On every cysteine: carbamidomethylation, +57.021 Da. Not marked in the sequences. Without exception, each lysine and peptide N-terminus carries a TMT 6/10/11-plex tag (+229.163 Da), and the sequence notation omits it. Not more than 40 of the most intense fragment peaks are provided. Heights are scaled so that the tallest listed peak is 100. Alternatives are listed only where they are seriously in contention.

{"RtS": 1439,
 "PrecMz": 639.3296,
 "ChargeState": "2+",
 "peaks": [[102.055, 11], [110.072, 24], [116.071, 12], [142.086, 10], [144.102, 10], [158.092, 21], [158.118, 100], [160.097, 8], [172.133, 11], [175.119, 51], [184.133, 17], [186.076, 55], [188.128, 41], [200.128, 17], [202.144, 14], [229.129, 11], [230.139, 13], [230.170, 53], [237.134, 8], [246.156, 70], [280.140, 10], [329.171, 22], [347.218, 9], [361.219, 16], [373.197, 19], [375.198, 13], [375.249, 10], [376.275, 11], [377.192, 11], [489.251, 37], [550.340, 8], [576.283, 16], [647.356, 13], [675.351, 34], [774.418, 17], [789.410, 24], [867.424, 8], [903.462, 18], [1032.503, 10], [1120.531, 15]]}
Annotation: y1 at 175.119, y2 at 246.156, y3 at 375.198, y7 at 789.410, b3 at 489.251, b4 at 576.283, b5 at 675.351, b6 at 774.418, b7 at 903.462, b8 at 1032.503, y1-NH3 at 158.092, y2-NH3 at 229.129, a5 at 647.356, E immonium at 102.055, intact tag at 230.170
First choice: SGDSVVEEAR, 99%
Mods: only the fixed ones; Precursor error: -1.2 ppm; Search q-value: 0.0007; From protein: Dynamin-binding protein (Dnmbp, Q6TXD4); Taxon: Mus musculus; Residues the ladder does not order: S1-D3

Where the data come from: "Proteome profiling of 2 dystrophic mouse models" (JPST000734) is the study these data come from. The sample originates from Mus musculus. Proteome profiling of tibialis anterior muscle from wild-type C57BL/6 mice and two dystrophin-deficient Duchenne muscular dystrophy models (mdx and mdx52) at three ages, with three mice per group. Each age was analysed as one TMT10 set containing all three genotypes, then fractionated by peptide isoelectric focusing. The protein sample was treated with trypsin for digestion. Spectra from Q Exactive, fragmentation method HCD.